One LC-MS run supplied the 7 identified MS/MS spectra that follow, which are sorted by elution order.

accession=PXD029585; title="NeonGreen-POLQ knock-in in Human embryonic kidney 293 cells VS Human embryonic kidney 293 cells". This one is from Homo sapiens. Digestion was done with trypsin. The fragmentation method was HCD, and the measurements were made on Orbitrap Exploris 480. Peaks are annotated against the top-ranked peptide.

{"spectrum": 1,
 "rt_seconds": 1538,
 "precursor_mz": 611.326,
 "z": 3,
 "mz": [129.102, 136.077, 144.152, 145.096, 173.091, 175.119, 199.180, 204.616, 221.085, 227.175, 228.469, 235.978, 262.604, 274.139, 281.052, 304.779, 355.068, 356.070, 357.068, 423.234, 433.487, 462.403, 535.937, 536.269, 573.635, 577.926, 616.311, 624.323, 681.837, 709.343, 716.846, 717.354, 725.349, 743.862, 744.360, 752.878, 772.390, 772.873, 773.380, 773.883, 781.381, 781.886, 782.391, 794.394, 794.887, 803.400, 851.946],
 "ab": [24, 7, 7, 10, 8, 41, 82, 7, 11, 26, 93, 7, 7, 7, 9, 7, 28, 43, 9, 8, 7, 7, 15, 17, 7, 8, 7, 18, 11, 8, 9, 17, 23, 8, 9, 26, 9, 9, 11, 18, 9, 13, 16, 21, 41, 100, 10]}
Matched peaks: 145.096 (internal-TA-CO), 173.091 (internal-TA), 175.119 (y1+), 199.180 (a2+), 227.175 (b2+), 274.139 (internal-TTA), 423.234 (y6++), 535.937 (y14+++), 536.269 (y14+++ isotope), 624.323 (y10++), 681.837 (y11++), 717.354 (y12++), 743.862 (y13-H2O++), 744.360 (y13-NH3++), 752.878 (y13++), 794.394 (y14-H2O++), 794.887 (y14-NH3++), 803.400 (y14++)
Putative peptide: LITAADTTAEQRRTER, probability 90%
Mods: none; Intensity explained: 52%; Source protein: DNA methyltransferase 1-associated protein 1 (DMAP1, Q9NPF5); Organism: Homo sapiens; Precursor neutral mass: 1830.956 Da

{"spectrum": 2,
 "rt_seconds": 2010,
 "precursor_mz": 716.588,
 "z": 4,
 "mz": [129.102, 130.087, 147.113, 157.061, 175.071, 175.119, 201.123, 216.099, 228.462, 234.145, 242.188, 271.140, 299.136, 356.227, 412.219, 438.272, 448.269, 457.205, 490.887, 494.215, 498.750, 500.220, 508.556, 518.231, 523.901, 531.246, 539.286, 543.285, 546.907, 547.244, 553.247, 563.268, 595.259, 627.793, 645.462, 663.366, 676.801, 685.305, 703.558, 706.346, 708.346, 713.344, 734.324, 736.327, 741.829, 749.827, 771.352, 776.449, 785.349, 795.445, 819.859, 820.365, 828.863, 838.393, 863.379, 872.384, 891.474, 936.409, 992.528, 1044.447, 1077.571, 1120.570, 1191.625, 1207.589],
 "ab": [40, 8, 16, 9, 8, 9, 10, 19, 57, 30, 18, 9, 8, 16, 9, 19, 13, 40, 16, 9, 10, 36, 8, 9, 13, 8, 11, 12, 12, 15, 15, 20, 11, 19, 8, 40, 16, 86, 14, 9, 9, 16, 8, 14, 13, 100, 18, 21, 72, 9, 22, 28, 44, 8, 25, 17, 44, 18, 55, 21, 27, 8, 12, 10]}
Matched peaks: 129.102 (y1-H2O+), 130.087 (y1-NH3+), 147.113 (y1+), 157.061 (internal-SS-H2O), 175.071 (internal-SS), 201.123 (internal-LS), 216.099 (internal-SQ), 234.145 (y2+), 448.269 (y4+), 457.205 (b12+++), 498.750 (b9++), 500.220 (b13+++), 523.901 (b14+++), 563.268 (b10++), 627.793 (b11++), 663.366 (y6+), 676.801 (b12-NH3++), 685.305 (b12++), 734.324 (b20+++), 749.827 (b13++), 776.449 (y7+), 785.349 (b14++), 819.859 (b15-H2O++), 820.365 (b15-H2O++ isotope), 828.863 (b15++), 863.379 (b16-H2O++), 872.384 (b16++), 891.474 (y8+), 936.409 (b17++), 992.528 (y9+), 1044.447 (b19++), 1120.570 (y10+)
Putative peptide: RGLRDSHSSEEDEASSQTDLSQTISK, probability 99%
Mods: none; Intensity explained: 68%; Source protein: Torsin-1A-interacting protein 1 (TOR1AIP1, Q5JTV8); Organism: Homo sapiens; Precursor neutral mass: 2862.323 Da

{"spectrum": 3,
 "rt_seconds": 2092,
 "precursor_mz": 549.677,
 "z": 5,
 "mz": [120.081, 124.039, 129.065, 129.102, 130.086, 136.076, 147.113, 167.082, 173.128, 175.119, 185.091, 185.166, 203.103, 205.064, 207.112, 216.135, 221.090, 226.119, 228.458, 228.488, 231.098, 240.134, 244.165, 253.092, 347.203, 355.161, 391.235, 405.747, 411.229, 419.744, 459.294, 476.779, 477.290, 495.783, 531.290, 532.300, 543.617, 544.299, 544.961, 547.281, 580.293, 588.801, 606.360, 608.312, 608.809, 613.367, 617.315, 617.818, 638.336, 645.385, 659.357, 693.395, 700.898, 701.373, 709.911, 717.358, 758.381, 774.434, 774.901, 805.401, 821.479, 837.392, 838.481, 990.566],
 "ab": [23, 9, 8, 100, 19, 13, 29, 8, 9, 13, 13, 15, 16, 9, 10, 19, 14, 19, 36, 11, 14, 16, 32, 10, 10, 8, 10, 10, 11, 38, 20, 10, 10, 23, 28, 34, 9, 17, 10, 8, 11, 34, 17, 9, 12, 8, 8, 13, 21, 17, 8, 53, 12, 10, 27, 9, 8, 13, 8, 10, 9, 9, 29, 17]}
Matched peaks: 120.081 (b2-H2O++), 129.102 (y1-H2O+), 130.086 (y1-NH3+), 147.113 (y1+), 240.134 (b2-NH3+), 244.165 (y2+), 347.203 (y6++), 355.161 (internal-PQE), 411.229 (b7-NH3++), 419.744 (b7++), 459.294 (y4+), 495.783 (y9++), 532.300 (b9++), 544.299 (y10-H2O++), 606.360 (y5+), 608.809 (y11-H2O++), 617.818 (y11++), 693.395 (y6+), 838.481 (b7+), 990.566 (y9+)
Putative peptide: KQKPQEVPQENGM(ox)EDPSISFSKPK, probability 90%
Mods: oxidation on M13; Intensity explained: 48%; Source protein: Nucleolar protein 56 (NOP56, O00567); Organism: Homo sapiens; Precursor neutral mass: 2743.349 Da

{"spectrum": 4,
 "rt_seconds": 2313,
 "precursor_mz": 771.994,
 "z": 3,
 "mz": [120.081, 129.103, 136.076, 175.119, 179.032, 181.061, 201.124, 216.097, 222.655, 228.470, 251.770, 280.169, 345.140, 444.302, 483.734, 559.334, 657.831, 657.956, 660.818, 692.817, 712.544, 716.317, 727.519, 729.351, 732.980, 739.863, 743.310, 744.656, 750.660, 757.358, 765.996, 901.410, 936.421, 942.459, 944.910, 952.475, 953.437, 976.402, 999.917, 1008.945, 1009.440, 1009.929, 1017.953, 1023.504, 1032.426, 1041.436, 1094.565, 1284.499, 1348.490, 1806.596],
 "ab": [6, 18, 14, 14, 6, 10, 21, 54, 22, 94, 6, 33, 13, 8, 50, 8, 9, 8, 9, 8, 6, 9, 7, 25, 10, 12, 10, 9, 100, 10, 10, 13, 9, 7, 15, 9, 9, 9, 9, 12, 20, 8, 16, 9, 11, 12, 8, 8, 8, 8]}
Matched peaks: 136.076 (imm. Y), 175.119 (y1+), 216.097 (b2+), 222.655 (y3++), 280.169 (y4++), 345.140 (b3+), 444.302 (y3+), 483.734 (y7++), 559.334 (y4+), 660.818 (y10-CH4SO++), 692.817 (y10++), 750.660 (precursor-CH4SO+++), 765.996 (precursor-H2O+++), 1041.436 (y16-NH3++)
Putative peptide: SQESGYYDRM(ox)DYEDDRLR, probability 90%
Mods: oxidation on M10; Intensity explained: 43%; Source protein: Matrin-3 (MATR3, P43243); Organism: Homo sapiens; Precursor neutral mass: 2312.960 Da

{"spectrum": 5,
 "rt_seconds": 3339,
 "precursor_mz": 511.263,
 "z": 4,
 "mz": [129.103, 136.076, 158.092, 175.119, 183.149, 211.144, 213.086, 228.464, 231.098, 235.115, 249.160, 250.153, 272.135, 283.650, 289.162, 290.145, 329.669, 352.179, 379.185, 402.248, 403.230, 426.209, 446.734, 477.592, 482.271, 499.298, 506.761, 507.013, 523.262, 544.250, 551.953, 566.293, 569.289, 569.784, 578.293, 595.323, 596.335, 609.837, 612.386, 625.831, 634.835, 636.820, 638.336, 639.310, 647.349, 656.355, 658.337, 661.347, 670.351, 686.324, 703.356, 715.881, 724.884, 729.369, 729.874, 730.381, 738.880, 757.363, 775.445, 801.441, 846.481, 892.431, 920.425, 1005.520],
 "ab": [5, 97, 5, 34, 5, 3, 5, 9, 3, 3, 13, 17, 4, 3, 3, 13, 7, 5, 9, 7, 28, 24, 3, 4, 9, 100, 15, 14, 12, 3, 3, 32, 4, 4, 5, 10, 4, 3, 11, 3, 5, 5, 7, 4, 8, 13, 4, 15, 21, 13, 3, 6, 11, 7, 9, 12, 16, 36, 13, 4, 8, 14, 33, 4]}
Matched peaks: 136.076 (imm. Y), 158.092 (y1-NH3+), 175.119 (y1+), 231.098 (a2+), 272.135 (y2-H2O+), 283.650 (y4++), 290.145 (y2+), 352.179 (y5++), 379.185 (y6-NH3++), 403.230 (y3+), 506.761 (precursor-H2O++++), 507.013 (precursor-NH3++++), 566.293 (y4+), 569.289 (b9-H2O++), 578.293 (b9++), 595.323 (y14+++), 625.831 (b10-H2O++), 634.835 (b10++), 636.820 (y10++), 638.336 (y15+++), 639.310 (b5-H2O+), 661.347 (b11-H2O++), 670.351 (b11++), 686.324 (y5-NH3+), 703.356 (y5+), 729.874 (b12-H2O++), 730.381 (b12-H2O++ isotope), 738.880 (b12++), 757.363 (y6-NH3+)
Putative peptide: EELRELNDRLAHYIDR, probability 90%
Mods: none; Intensity explained: 53%; Source protein: Lamin-B2 (LMNB2, Q03252); Organism: Homo sapiens; Precursor neutral mass: 2041.023 Da
Likely co-fragmented peptide: GRPDPYAYIPLNR (3+), giving 289.162 (y2+), 402.248 (y3+), 426.209 (b4+), 499.298 (y4+), 523.262 (b5+), 612.386 (y5+), 775.445 (y6+), 846.481 (y7+), 920.425 (b8+)

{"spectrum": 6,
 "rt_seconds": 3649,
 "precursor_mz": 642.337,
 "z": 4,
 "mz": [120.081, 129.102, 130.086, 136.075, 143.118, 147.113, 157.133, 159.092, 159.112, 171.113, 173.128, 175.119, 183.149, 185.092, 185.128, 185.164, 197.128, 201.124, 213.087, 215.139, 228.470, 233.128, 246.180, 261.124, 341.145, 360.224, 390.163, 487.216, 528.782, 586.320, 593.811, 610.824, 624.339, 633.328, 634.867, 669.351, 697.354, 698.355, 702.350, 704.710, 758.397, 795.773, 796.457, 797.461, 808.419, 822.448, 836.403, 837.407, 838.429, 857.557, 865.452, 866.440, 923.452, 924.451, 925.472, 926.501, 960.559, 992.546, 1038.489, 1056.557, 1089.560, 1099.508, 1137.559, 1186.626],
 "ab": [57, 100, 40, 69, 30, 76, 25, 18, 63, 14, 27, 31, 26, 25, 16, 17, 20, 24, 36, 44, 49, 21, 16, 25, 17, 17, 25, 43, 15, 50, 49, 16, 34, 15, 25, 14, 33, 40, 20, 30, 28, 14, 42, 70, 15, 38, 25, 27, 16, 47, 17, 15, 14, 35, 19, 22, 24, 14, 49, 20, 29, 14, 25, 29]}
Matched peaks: 136.075 (imm. Y), 175.119 (y1+), 215.139 (a2+), 624.339 (y12++), 704.710 (y20+++), 822.448 (y7+), 923.452 (b8+), 992.546 (y9+), 1038.489 (b20-H2O++), 1056.557 (y20++)
Putative peptide: ELPDPSQRPLGEPSAGLGEYLKGR, probability 90%
Mods: none; Intensity explained: 17%; Source protein: Chromobox protein homolog 8 (CBX8, Q9HC52); Organism: Homo sapiens; Precursor neutral mass: 2565.319 Da

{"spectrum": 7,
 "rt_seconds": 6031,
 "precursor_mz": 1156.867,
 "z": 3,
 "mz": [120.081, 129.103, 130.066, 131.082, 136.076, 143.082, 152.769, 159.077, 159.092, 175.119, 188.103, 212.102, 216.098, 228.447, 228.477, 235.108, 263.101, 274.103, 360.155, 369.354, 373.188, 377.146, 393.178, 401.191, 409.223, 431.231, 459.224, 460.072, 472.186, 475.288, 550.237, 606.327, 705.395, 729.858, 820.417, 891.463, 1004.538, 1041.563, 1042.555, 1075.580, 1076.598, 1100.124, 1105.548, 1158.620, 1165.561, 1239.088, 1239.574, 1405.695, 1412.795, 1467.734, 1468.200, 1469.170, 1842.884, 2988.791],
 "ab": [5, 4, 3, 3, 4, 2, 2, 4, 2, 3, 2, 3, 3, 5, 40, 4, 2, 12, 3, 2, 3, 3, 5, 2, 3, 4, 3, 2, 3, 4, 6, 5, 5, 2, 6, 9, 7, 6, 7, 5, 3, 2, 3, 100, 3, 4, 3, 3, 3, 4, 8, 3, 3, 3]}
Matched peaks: 120.081 (imm. F), 129.103 (y1-H2O+), 131.082 (a2+), 136.076 (imm. Y), 159.077 (b2+), 159.092 (imm. W), 274.103 (b3+), 360.155 (internal-PDF), 377.146 (internal-DFN), 459.224 (internal-PDFV), 475.288 (y4+), 606.327 (y5+), 705.395 (y6+), 820.417 (y7+), 891.463 (y8+), 1004.538 (y9+), 1075.580 (y10+), 1405.695 (y13+)
Putative peptide: SADFNPDFVFTEKEGTYDGSWALADVMSQLK, probability 90%
Mods: none; Intensity explained: 26%; Source protein: Probable ATP-dependent RNA helicase DDX27 (DDX27, Q96GQ7); Organism: Homo sapiens; Precursor neutral mass: 3467.579 Da